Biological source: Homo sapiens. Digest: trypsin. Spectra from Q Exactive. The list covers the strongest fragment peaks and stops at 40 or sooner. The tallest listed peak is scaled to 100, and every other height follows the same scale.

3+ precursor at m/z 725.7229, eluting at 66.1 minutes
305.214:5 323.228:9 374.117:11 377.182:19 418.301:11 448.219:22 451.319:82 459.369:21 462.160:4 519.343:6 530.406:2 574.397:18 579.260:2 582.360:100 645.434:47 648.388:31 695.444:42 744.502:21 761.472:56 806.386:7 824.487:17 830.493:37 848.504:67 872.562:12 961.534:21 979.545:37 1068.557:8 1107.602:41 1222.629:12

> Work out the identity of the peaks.
451.319,y(1)
582.360,y(2)
695.444,y(3)
824.487,y(4)
1068.557,y(6)
418.301,b(1)
519.343,b(2)
648.388,b(3)
761.472,b(4)
848.504,b(5)
979.545,b(6)
1107.602,b(7)
1222.629,b(8)
830.493,b(5)-H2O
961.534,b(6)-H2O
374.117,internal-DEE
305.214,whole tag

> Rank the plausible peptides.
{"[+304.2071]-LTELSMQDEELMK[+304.2071]": "99%"}

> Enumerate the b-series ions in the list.
b1, b2, b3, b4, b5, b6, b7 and b8.

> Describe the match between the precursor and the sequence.
The mass error is +0.4 ppm, as the calculated m/z is 725.7226.

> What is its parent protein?
Mitochondrial import inner membrane translocase subunit Tim10 (TIMM10, P62072), residues 69 to 81.

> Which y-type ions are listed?
y1, y2, y3, y4 and y6.